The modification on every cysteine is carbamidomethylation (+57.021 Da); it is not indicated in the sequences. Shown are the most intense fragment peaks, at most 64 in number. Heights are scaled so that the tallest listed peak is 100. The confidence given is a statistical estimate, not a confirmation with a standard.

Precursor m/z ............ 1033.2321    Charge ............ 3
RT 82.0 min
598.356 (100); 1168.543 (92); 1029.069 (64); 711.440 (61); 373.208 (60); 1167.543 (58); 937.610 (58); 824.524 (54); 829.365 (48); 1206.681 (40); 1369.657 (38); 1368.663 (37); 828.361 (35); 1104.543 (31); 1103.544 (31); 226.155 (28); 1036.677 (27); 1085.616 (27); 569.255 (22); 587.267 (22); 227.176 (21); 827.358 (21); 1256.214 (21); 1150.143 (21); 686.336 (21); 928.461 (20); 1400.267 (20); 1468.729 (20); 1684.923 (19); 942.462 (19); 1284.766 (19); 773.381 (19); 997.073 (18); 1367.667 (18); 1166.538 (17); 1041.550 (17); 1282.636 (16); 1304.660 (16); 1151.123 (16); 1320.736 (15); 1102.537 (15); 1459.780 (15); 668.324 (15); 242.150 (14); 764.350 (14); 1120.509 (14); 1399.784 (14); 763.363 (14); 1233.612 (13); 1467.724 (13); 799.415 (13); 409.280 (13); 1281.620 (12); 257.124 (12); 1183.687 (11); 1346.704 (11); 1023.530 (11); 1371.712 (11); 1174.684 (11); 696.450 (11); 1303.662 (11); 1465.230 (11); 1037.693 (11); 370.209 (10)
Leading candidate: VAEGTQ[Deamidated]VLELPFKGDDITM[Oxidation]VLILPKPEK
Posterior probability: 98%
Modifications: deamidation on Q6 and oxidation on M19; Calculated mass: 3096.6668 Da; Precursor mass error: +2.5 ppm; Explained intensity: 52%; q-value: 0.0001; Protein match: Antithrombin-III (SERPINC1, P01008); Species: Homo sapiens; Neutral mass: 3096.674 Da
Marked peaks:
y3	373.208
y5	598.356
y6	711.440
y7	824.524
y8	937.610
y9	1036.677
y11	1284.766
y15	1684.923
y18++	1029.069
y19++	1085.616
y20++	1150.143
y21++	1206.681
y22++	1256.214
y23++	1320.736
y25++	1399.784
b6	587.267
b7	686.336
b8	799.415
b9	928.461
b10	1041.550
y4-H2O++	242.150
y18-CH4SO++	997.073
y21-CH4SO++	1174.684
b6-H2O	569.255
b7-H2O	668.324
b10-H2O	1023.530
PK internal	226.155
LI internal	227.176

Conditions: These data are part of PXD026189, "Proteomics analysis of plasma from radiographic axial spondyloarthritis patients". The sample is from Homo sapiens. Recorded for this sample: material: depleted plasma; treatment: adalimumab; clinical group: axial spondyloarthritis, non-responder. Digestion enzyme: trypsin. The instrument in this experiment was Q Exactive HF.